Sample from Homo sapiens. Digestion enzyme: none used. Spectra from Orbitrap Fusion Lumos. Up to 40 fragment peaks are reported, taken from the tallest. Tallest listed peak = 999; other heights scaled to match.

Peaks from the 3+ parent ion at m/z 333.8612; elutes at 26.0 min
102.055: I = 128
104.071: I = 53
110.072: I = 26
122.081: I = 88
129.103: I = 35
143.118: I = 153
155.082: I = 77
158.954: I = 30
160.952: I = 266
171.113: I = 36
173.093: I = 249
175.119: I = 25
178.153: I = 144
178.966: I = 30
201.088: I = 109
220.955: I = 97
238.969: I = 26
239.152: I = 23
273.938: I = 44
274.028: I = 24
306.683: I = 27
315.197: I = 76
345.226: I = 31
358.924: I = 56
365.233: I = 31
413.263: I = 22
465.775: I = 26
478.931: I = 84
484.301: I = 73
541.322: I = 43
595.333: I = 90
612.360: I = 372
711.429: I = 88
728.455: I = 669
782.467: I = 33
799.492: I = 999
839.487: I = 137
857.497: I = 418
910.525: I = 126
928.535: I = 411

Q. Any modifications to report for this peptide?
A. No, none.

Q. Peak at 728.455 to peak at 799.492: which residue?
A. A difference of 71.037 is observed; it matches alanine (A), residue mass 71.037.

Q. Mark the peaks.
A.
102.055: immonium E
143.118: int(AV-CO)
171.113: int(AV)
173.093: a(2)
201.088: b(2)
306.683: y(5)-NH3++
315.197: y(5)++
345.226: y(3)
484.301: y(4)-NH3
612.360: y(5)-NH3
711.429: y(6)-NH3
728.455: y(6)
782.467: y(7)-NH3
799.492: y(7)
910.525: b(8)
928.535: y(8)

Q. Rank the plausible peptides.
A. AEAVQRVRA (secure)

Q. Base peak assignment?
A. What appears at m/z 799.492 is y(7), namely the last 7 residues (AVQRVRA), charge 1+.

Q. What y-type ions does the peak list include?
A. y3, y5, y6, y7 and y8.

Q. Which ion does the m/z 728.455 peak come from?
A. The signal at m/z 728.455 corresponds to y(6), namely the last 6 residues (VQRVRA), charge 1+.

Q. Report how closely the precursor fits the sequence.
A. The computed m/z is 333.8613; the error is therefore -0.4 ppm.